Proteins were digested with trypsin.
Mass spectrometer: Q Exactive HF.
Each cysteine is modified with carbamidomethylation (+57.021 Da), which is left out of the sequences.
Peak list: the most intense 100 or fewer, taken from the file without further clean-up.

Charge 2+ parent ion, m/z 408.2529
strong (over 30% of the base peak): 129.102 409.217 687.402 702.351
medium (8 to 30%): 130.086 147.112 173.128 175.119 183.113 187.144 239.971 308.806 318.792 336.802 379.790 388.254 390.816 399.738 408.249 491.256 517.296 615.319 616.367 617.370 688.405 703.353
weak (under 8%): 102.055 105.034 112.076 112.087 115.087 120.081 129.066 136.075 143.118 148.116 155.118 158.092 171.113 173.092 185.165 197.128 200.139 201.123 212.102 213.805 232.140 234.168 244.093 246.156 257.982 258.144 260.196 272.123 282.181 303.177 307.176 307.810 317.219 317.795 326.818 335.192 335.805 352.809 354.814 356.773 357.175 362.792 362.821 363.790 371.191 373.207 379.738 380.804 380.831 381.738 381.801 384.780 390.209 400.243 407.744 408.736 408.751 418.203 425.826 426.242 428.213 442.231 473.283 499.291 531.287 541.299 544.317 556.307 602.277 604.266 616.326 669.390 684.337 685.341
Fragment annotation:
147.112: y1
260.196: y2
317.219: y3
388.254: y4
517.296: y5
616.367: y6
687.402: y7
200.139: b2
499.291: b5
556.307: b6
669.390: b7
129.102: y1-H2O
130.086: y1-NH3
183.113: b2-NH3
282.181: b3-NH3
399.738: prec-NH3 2+
408.249: prec 2+
357.175: int(VEAG)
371.191: int(AVEA)
102.055: imm(E)
148.116: y1 isotope
400.243: prec-NH3 2+ isotope
408.751: prec 2+ isotope
617.370: y6 isotope
688.405: y7 isotope
Ranked matches:
#1 KAVEAGLK (almost certain, 99%)
PTMs: none
Calculated mass: 814.4913 Da
Precursor mass error: -0.0 ppm
Cleavages seen: 7 of 7
Observed mass: 814.491 Da
Stretches of unproven order: none